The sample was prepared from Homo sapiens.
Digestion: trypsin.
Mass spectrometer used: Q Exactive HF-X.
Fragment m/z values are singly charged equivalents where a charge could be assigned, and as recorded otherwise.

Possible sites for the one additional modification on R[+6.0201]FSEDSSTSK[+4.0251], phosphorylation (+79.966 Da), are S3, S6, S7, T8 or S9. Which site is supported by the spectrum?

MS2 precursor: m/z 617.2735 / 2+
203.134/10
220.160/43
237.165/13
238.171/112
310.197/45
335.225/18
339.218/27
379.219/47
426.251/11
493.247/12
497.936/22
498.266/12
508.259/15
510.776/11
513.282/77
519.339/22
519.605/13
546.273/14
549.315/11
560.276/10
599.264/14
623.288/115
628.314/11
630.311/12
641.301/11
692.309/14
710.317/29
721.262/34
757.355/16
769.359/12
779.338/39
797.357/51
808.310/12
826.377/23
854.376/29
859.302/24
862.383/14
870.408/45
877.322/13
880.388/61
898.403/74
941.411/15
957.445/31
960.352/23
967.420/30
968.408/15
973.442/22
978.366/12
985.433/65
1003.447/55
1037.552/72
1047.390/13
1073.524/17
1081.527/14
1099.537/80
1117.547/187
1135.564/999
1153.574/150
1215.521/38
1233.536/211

Judged by y5 at 513.282, b5 at 721.262 and y7 at 757.355, the fit is to S3 and not to S6. A modification at S3 accounts for y5 at 513.282, b5 at 721.262 and y7 at 757.355, whereas one at S7 does not. The evidence from y3 at 339.218, y5 at 513.282 and b5 at 721.262 fits S3 and not T8. The residue carrying it is S3: R[+6.0201]FS[+79.9663]EDSSTSK[+4.0251].

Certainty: confident
Assignments:
238.17 → y2 +SK[+4.0251]
339.22 → y3 +T
426.25 → y4 +S
513.28 → y5 +S
628.31 → y6 +D
757.36 → y7 +E
310.20 → b2 +R[+6.0201]F
721.26 → b5 +S[+79.9663]ED
808.31 → b6 +S
220.16 → y2-18
826.38 → y8-98
973.44 → y9-98
379.22 → b3-98
508.26 → b4-98
623.29 → b5-98
710.32 → b6-98
797.36 → b7-98
877.32 → b7-18
898.40 → b8-98
978.37 → b8-18
985.43 → b9-98
1233.54 → precursor